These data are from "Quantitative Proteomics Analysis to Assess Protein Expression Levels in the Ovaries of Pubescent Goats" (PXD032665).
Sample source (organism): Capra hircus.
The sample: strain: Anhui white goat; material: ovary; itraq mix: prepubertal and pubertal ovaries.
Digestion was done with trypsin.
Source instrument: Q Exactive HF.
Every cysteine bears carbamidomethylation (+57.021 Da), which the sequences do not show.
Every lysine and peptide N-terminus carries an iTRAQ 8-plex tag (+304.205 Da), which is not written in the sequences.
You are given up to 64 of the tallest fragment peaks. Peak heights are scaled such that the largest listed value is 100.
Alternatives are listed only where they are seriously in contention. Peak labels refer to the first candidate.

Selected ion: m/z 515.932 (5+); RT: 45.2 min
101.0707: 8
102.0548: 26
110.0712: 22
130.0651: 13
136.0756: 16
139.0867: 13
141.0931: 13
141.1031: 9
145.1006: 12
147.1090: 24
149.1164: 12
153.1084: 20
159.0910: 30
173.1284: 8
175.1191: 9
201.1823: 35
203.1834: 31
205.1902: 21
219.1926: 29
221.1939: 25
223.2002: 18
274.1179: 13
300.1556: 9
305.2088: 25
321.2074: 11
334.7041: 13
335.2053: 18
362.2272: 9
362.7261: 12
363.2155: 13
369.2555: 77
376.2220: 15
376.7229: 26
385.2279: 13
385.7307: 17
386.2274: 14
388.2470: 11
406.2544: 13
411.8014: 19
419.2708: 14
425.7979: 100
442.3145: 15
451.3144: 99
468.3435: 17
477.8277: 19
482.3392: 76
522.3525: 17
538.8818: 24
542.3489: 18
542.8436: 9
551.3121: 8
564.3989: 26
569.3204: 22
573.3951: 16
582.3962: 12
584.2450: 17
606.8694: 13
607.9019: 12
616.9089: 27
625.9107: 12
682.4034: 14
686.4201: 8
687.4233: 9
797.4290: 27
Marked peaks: 425.7979 -> b2^2; 451.3144 -> y1; 369.2555 -> b1^2; 482.3392 -> b3^2; 616.9089 -> b6-H2O^2; 102.0548 -> Imm-E; 305.2088 -> intact tag; 538.8818 -> b4^2; 477.8277 -> y3^2; 542.3489 -> y4^2; 573.3951 -> b5-H2O^2; 442.3145 -> y2^2; 606.8694 -> y5^2; 582.3962 -> b5^2; 625.9107 -> b6^2
Sequence: KLLLSSLEEAKK
Est. probability: 0.99
Theoretical neutral mass: 2574.6395 Da
Matched intensity: 41%
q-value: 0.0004
Precursor neutral mass: 2574.624 Da